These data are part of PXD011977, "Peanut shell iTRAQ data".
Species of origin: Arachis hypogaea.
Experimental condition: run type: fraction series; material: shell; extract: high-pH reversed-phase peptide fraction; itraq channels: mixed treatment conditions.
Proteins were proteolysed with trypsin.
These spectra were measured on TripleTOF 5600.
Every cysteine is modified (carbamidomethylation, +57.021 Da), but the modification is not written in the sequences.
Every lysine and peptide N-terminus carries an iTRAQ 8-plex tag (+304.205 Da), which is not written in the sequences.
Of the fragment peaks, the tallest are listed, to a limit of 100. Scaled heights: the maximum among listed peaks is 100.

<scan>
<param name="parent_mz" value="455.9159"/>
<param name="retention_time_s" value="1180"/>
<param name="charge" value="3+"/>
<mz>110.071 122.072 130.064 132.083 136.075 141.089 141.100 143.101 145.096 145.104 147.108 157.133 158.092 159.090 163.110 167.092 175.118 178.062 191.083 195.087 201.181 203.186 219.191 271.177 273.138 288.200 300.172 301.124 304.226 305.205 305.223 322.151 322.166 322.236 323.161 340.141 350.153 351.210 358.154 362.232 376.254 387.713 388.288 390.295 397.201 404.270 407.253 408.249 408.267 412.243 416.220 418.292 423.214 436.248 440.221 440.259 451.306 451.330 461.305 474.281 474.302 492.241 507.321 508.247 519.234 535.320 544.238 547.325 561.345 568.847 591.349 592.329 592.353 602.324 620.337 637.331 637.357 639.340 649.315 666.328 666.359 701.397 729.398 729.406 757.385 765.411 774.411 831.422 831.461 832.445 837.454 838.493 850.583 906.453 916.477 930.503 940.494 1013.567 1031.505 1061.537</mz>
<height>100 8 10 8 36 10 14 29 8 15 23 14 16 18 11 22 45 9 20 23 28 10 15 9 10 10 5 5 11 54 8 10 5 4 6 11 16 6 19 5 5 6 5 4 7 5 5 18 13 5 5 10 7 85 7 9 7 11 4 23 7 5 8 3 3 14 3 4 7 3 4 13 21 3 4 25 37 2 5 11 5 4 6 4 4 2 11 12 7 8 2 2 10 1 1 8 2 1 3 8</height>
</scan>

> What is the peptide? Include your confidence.
MVGHYWLR (very strong)

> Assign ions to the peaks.
imm(H) (110.071) | imm(Y) (136.075) | y1-NH3 (158.092) | imm(W) (159.090) | y1 (175.118) | y2-NH3 (271.177) | y2 (288.200) | y5++ (387.713) | y6++ (416.220) | b1 (436.248) | y3 (474.281) | a2 (507.321) | b2 (535.320) | b3 (592.353) | y4 (637.357) | b4 (729.398) | y5-NH3 (757.385) | y5 (774.411) | y6 (831.422) | y7 (930.503)

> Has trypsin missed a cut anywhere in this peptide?
None present.

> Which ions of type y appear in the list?
y1, y2, y3, y4, y5, y6 and y7.

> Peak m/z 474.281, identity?
m/z 474.281 is identified as y3, representing the last 3 residues (WLR), charge 1+.

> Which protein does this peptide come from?
Glucose-6-phosphate isomerase (Ahy_A08g038524, A0A445BTQ1), residues 682 to 689; number of other genes with the same peptide: 1.